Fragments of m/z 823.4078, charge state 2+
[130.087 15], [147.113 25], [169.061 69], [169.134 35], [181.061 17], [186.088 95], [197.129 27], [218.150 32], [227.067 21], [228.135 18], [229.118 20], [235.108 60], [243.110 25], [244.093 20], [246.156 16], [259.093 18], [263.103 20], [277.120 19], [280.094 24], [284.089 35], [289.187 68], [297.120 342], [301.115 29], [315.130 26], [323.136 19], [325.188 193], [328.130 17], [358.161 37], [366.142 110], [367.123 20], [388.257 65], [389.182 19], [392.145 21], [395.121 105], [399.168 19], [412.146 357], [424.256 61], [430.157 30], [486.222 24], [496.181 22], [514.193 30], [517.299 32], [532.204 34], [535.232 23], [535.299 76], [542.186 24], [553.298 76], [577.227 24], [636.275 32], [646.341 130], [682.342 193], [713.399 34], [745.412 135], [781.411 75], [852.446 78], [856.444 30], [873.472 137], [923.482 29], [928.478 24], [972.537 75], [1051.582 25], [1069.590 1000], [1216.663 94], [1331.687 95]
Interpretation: EGQDFPVQVEEVAAK
Est. probability: 99%
Mods: none | Chemical formula: C72H112N18O26 | Share of listed intensity explained: 81% | Backbone bonds with an ion: 12 of 14 | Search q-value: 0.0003 | Precursor neutral mass: 1644.801 Da
Fragment assignments:
  147.11 y1
  218.15 y2
  289.19 y3
  388.26 y4
  517.30 y5
  646.34 y6
  745.41 y7
  873.47 y8
  972.54 y9
  1069.59 y10
  535.30 y10^2
  1216.66 y11
  1331.69 y12
  315.13 b3
  430.16 b4
  577.23 b5
  130.09 y1-NH3
  856.44 y8-NH3
  1051.58 y10-H2O
  169.06 b2-H2O
  297.12 b3-H2O
  412.15 b4-H2O
  169.13 PV-CO internal
  186.09 GQ internal
  197.13 PV internal
  228.14 VQ internal
  229.12 VE internal
  235.11 DF-CO internal
  244.09 QD internal
  259.09 EE internal
  263.10 DF internal
  301.12 GQD internal
  325.19 PVQ internal
  358.16 VEE internal
  424.26 PVQV internal
  486.22 QVEE internal
  553.30 PVQVE internal
  682.34 PVQVEE internal

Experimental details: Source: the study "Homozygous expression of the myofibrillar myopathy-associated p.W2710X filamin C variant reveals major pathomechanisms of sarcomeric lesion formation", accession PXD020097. The sample is from Mus musculus. Sample conditions: material: soleus muscle fiber sarcoplasm, laser-microdissected; extract: tryptic digest. enzyme=trypsin. The measurements were made on Q Exactive.